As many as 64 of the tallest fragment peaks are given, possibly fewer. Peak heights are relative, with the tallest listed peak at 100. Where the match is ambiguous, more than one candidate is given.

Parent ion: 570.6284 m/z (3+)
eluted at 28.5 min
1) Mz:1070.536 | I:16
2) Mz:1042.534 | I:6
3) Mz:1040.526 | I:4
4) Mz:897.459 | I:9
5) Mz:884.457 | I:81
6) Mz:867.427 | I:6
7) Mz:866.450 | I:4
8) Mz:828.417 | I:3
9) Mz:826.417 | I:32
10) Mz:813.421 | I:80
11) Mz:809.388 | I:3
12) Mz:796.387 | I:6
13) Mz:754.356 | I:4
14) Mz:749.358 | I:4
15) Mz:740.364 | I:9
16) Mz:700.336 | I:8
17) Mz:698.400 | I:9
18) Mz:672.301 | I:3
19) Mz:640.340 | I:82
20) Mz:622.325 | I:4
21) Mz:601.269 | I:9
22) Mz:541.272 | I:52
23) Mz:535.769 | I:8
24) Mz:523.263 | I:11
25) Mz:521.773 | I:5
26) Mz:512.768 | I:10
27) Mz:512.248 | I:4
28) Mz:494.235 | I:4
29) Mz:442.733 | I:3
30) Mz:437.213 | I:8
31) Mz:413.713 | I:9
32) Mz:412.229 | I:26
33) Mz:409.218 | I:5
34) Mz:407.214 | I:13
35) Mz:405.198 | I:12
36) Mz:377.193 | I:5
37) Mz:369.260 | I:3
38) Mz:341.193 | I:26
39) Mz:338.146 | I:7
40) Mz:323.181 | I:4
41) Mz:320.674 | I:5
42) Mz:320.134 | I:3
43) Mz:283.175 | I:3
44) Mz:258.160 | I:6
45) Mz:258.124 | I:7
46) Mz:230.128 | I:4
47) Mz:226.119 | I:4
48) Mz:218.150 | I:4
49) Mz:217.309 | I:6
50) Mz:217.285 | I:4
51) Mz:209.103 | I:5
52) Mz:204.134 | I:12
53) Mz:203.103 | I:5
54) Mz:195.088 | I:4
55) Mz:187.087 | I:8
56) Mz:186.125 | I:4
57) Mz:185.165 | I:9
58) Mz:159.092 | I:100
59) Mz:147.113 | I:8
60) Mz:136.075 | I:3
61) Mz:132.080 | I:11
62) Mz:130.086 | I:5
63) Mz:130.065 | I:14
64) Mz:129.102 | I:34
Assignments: y1 +K 147.113; y2 +G 204.134; y3 +H 341.193; y4 +A 412.229; y5 +E 541.272; y6 +V 640.340; y6(2+) 320.674; y7 +W 826.417; y7(2+) 413.713; y8 +A 897.459; y14(2+) 749.358; b3 +IVR 369.260; b7 698.400; b8 +D 813.421; b8(2+) 407.214; b9 +A 884.457; b9(2+) 442.733; b10 +W 1070.536; b10(2+) 535.769; y1-H2O 129.102; y1-NH3 130.086; y2-H2O 186.125; y3-H2O 323.181; y5-H2O 523.263; y6-H2O 622.325; y7-NH3 809.388; y7-NH3(2+) 405.198; y14-H2O(2+) 740.364; b8-NH3 796.387; b9-H2O 866.450; b9-NH3 867.427; a2 185.165; a10 1042.534; int. HG 195.088; int. AH 209.103; int. AW-CO 230.128; int. AW 258.124; int. EAH-H2O 320.134; int. EAH 338.146; int. VEAH 437.213; W immonium 159.092
Top hit: IVRASNGDAWVEAHGK, 99%
Molecular formula: C74H116N24O23 | Calculated monoisotopic mass: 1708.8645 Da | Share of listed intensity explained: 85% | Bond coverage: 11 of 15 | From protein: Stress-70 protein, mitochondrial (Hspa9, P38647) | Species: Mus musculus | Precursor neutral mass: 1708.863 Da | Residues whose order the peaks leave open: I1-V2, A4-G7

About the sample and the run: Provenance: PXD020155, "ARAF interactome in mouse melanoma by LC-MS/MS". The sample originates from Mus musculus. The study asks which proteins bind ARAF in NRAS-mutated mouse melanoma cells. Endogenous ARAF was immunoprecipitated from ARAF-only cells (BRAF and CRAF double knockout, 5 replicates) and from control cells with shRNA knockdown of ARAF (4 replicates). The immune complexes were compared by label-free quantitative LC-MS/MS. Recorded for this sample: strain: NRAS-mutated mouse melanoma cells; material: cultured melanoma cells; medium: HAM F-12 with 10% fetal bovine serum; extract: anti-ARAF immunoprecipitation, on-bead tryptic digest. The proteins had been digested by trypsin. The measurements used Q Exactive HF-X as the mass spectrometer and HCD for fragmentation.